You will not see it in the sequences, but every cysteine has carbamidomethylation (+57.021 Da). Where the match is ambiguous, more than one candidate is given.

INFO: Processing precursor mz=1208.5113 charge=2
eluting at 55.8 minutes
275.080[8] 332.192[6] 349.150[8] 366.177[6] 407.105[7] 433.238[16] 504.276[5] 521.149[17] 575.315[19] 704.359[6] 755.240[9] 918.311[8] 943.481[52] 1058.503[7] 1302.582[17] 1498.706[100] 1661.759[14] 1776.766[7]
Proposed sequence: AYNCMDYPVEDDPAAEAATNAK (prob. 98%)
Modifications: only the fixed ones; Chemical formula: C101H150N26O39S2; Theoretical neutral mass: 2414.9995 Da; Precursor mass error: +3.5 ppm; Protein match: Alpha/beta hydrolase (NMQ05_13850, A0ACD4B417); Measured neutral mass: 2415.008 Da
Assignments: NC internal = 275.080, y3 = 332.192, b3 = 349.150, CMD internal = 407.105, y4 = 433.238, y5 = 504.276, NCMD internal = 521.149, y6 = 575.315, y7 = 704.359, b6 = 755.240, b7 = 918.311, y10 = 943.481, y11 = 1058.503, y13 = 1302.582, y15 = 1498.706, y16 = 1661.759, y17 = 1776.766

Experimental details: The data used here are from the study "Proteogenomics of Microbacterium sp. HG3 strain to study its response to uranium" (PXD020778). This sample is of Microbacterium sp. origin. Conditions of this sample: strain: HG3. Peptides were produced with trypsin as the protease. The peptides were measured on Q Exactive HF.